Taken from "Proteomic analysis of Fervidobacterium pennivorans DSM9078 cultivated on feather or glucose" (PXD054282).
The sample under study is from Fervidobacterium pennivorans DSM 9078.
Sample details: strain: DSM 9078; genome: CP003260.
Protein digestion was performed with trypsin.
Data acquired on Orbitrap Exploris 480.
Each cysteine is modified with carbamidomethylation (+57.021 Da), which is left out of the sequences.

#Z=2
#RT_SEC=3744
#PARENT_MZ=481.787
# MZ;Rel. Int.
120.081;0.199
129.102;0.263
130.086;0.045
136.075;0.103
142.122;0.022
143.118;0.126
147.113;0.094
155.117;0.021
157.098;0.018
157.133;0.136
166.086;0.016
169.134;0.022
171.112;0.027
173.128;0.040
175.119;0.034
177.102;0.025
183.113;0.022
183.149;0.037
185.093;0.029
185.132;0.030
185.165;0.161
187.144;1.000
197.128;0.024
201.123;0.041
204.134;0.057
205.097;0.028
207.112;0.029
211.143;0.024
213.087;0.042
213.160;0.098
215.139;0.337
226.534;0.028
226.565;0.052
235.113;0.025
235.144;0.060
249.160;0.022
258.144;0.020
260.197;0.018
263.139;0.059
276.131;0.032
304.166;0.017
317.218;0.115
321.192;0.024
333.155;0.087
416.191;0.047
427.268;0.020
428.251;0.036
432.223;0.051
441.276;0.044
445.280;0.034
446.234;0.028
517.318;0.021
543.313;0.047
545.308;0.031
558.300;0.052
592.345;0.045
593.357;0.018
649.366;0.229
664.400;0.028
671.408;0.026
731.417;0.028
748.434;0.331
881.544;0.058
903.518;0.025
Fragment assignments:
147.113	y1 +K
204.134	y2 +G
317.218	y3 +L
445.280	y4 +Q
592.345	y5 +F
649.366	y6 +G
748.434	y7 +V
215.139	b2 +TL
129.102	y1-H2O
130.086	y1-NH3
427.268	y4-H2O
428.251	y4-NH3
197.128	b2-H2O
187.144	a2
143.118	int(LG-CO)
157.098	int(VG)
171.112	int(LG)
177.102	int(GF-CO)
185.165	int(LV-CO)
205.097	int(GF)
213.160	int(LV)
304.166	int(VGF)
333.155	int(GFQ)
432.223	int(VGFQ)
120.081	Imm-F
Best match: TLVGFQLGK
Estimated probability: 99%
Mods: none
Elemental formula: C45H75N11O12
Calculated monoisotopic mass: 961.5597 Da
Protein: Multidrug-efflux transporter (Ferpe_0225, H9UA33)
Residues: 323-331
Observed mass: 961.559 Da
Peptide ends: one end was not made by the enzyme